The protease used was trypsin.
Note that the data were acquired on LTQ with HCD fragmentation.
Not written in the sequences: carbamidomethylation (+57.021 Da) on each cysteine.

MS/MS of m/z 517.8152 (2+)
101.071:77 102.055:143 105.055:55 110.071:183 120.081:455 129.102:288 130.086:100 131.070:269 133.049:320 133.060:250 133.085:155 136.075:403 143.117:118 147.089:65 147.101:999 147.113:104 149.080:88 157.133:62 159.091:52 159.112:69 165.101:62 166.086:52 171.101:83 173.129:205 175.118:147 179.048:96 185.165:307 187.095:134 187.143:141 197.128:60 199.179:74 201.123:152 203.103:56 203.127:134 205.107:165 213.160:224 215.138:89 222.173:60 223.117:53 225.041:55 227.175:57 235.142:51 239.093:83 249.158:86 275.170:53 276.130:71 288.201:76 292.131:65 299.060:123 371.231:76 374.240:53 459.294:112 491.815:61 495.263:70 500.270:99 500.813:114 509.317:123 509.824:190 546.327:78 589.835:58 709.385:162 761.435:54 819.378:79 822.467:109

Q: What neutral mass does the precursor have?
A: The value is 1033.616 Da, the product of (m/z − 1.00728) and 2.

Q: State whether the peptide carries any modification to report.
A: No modifications to list.

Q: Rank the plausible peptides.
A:
- VLIYATVQK (99%)

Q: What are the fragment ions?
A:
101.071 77 imm(Q)
102.055 143 ?
105.055 55 ?
110.071 183 ?
120.081 455 ?
129.102 288 y1-18
130.086 100 y1-17
131.070 269 ?
133.049 320 ?
133.060 250 ?
133.085 155 ?
136.075 403 imm(Y)
143.117 118 ?
147.089 65 ?
147.101 999 ?
147.113 104 y1
149.080 88 ?
157.133 62 ?
159.091 52 ?
159.112 69 ?
165.101 62 ?
166.086 52 ?
171.101 83 ?
173.129 205 ?
175.118 147 ?
179.048 96 ?
185.165 307 a2
187.095 134 ?
187.143 141 ?
197.128 60 ?
199.179 74 ?
201.123 152 ?
203.103 56 ?
203.127 134 ?
205.107 165 ?
213.160 224 b2
215.138 89 ?
222.173 60 ?
223.117 53 ?
225.041 55 ?
227.175 57 ?
235.142 51 ?
239.093 83 ?
249.158 86 ?
275.170 53 y2
276.130 71 ?
288.201 76 ?
292.131 65 ?
299.060 123 ?
371.231 76 ?
374.240 53 y3
459.294 112 ?
491.815 61 ?
495.263 70 ?
500.270 99 ?
500.813 114 ?
509.317 123 ?
509.824 190 ?
546.327 78 y5
589.835 58 ?
709.385 162 y6
761.435 54 ?
819.378 79 ?
822.467 109 y7

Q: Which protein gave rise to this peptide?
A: Protein HOTHEAD (HTH, Q9S746), residues 244 to 252 (shared; other genes: 2).